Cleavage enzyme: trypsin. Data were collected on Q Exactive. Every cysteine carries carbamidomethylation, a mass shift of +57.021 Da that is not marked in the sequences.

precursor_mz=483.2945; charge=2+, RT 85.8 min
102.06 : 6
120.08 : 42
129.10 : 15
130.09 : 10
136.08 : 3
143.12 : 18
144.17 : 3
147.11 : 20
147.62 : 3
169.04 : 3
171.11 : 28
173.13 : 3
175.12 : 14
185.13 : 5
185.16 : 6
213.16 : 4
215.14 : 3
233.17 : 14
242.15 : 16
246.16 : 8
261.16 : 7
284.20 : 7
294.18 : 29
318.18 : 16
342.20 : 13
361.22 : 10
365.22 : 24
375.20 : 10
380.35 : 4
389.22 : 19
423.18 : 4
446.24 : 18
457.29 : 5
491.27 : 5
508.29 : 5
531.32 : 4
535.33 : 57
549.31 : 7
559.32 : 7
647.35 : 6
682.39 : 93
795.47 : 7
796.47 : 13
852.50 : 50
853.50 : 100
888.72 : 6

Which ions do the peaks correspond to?
y1 147.11, y2 294.18, y3 365.22, y5 535.33, y6 682.39, y8 852.50, b2 171.11, b3 284.20, y1-H2O 129.10, y1-NH3 130.09, a2 143.12, internal-LA 185.13, internal-IF-CO 233.17, internal-GLA 242.15, internal-IF 261.16, internal-GIF 318.18, internal-FGLA 389.22, imm F 120.08

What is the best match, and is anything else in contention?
{"LGIFGLAFK": 0.99}

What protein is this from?
Uncharacterized protein (CG12982, B7Z095), residues 860 to 868.

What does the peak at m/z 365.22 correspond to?
The ion observed at m/z 365.22 is y3. It represents the last 3 residues (AFK), charge 1+.

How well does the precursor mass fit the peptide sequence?
By calculation the m/z is 483.2946, which means an error of -0.1 ppm.